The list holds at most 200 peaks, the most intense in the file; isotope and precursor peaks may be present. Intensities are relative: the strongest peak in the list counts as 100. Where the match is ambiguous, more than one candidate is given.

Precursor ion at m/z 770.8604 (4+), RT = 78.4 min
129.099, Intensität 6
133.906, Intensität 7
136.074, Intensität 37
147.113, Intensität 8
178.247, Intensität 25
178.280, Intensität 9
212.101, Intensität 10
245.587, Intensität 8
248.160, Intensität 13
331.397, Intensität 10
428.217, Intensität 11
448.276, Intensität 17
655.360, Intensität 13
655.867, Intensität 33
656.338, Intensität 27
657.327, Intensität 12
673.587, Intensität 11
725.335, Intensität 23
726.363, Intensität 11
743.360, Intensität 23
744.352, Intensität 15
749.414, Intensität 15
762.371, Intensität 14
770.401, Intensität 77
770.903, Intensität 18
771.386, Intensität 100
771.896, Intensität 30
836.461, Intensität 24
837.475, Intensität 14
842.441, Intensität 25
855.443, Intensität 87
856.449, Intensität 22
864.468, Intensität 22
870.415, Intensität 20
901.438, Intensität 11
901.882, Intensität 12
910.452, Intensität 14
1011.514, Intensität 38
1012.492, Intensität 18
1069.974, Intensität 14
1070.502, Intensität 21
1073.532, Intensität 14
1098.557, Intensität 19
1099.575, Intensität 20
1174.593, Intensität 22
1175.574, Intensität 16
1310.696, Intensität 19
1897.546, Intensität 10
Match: RDGVLDSVTDQDSKDSTYSM(ox)SS(fo)TLSLTK (0.15); alternatively RDGVLDSVTDQDSKDSTYSM(ox)S(fo)STLSLTK (0.10)
Peak labels, taking the likeliest candidate: 1011.514: y9, 136.074: immonium Y, 656.338: b6, 842.441: b8, 725.335: y13++, 743.360: b7, 864.468: y8, 448.276: y4, 248.160: y2, 147.113: y1

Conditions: Sample conditions: organism: Saccharomyces cerevisiae. Proteins were cut into peptides with trypsin. Fragmentation | HCD.